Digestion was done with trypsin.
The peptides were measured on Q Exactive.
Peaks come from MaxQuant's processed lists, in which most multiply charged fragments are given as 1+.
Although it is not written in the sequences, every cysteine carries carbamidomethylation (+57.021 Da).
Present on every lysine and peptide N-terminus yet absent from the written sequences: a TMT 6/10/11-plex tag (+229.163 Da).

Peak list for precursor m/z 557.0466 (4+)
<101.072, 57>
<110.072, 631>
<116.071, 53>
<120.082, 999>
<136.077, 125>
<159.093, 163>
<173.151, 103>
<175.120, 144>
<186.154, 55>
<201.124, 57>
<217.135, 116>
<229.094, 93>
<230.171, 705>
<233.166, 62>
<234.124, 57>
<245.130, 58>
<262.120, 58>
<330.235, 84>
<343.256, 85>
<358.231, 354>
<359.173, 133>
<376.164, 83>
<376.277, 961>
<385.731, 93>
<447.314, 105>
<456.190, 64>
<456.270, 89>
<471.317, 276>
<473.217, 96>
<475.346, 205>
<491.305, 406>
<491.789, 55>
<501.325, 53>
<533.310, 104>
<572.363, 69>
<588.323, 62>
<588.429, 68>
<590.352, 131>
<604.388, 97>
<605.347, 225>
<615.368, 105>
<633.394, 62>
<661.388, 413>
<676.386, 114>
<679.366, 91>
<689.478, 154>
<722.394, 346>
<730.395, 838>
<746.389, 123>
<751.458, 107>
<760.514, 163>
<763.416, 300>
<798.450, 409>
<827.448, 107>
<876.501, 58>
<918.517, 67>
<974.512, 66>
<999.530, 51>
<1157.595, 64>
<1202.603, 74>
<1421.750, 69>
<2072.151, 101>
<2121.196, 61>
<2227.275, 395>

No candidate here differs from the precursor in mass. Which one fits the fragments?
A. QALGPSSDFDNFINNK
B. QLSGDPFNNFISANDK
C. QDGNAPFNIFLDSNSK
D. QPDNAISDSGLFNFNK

Candidate B, QLSGDPFNNFISANDK. Matches (b and y ions) = 2 for A, 13 for B, 2 for C and 2 for D.

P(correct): 0.99
Fragment matches: {"376.277": "y1", "491.305": "y2", "605.347": "y3", "676.386": "y4", "763.416": "y5", "876.501": "y6", "358.231": "b1", "471.317": "b2", "615.368": "b4", "730.395": "b5", "827.448": "b6", "974.512": "b7", "1202.603": "b9", "588.323": "y3-NH3", "746.389": "y5-NH3", "330.235": "a1", "201.124": "LS internal", "217.135": "PF-CO internal", "229.094": "NN internal", "234.124": "FN-CO internal", "245.130": "PF internal", "262.120": "FN internal", "359.173": "PFN internal", "376.164": "FNN internal", "473.217": "PFNN internal", "101.072": "imm Q", "120.082": "imm F", "230.171": "intact tag"}